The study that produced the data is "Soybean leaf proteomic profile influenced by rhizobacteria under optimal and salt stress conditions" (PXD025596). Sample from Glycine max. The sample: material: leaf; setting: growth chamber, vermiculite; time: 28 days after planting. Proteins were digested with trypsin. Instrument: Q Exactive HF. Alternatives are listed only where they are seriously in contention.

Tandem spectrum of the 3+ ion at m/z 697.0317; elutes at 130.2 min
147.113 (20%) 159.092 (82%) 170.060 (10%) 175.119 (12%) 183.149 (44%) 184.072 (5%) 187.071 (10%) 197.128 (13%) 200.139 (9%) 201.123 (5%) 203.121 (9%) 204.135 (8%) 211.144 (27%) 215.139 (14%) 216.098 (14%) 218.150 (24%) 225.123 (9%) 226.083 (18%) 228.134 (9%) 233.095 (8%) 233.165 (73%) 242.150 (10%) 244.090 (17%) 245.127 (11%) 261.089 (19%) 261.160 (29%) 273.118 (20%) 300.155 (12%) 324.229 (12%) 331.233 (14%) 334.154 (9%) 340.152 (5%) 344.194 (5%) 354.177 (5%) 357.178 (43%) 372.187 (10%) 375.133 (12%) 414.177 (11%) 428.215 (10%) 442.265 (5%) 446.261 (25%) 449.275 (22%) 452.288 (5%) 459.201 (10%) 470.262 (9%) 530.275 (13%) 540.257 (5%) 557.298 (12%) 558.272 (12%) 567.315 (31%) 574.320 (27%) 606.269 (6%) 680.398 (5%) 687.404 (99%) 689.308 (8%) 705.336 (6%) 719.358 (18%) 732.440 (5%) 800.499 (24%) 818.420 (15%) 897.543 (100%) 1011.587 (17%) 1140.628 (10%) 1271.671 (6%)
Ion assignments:
147.113,y1 +K
218.150,y2 +A
331.233,y3 +I
446.261,y4 +D
574.320,y5 +Q
687.404,y6 +L
897.543,y8 +PI
449.275,y8^2+
1011.587,y9 +N
1140.628,y10 +E
1271.671,y11 +M
261.160,b2 +IF
719.358,b7
818.420,b8 +V
200.139,y2-H2O
201.123,y2-NH3
557.298,y5-NH3
233.165,a2
183.149,internal PI-CO
211.144,internal PI
216.098,internal SGA
228.134,internal GAV
233.095,internal ME-CO
242.150,internal LQ
261.089,internal ME
273.118,internal GSGA
300.155,internal DIA
324.229,internal PIL
334.154,internal FW
357.178,internal LQD
375.133,internal MEN
428.215,internal QDIA
452.288,internal PILQ
470.262,internal ILQD
567.315,internal PILQD
680.398,internal PILQDI
159.092,imm(W)
Proposed peptide: IFWGSGAVMENPILQDIAK (secure, 99%)
Mods: none
Chemical formula: C96H149N23O27S
Precursor error: +0.9 ppm
Intensity explained: 78%
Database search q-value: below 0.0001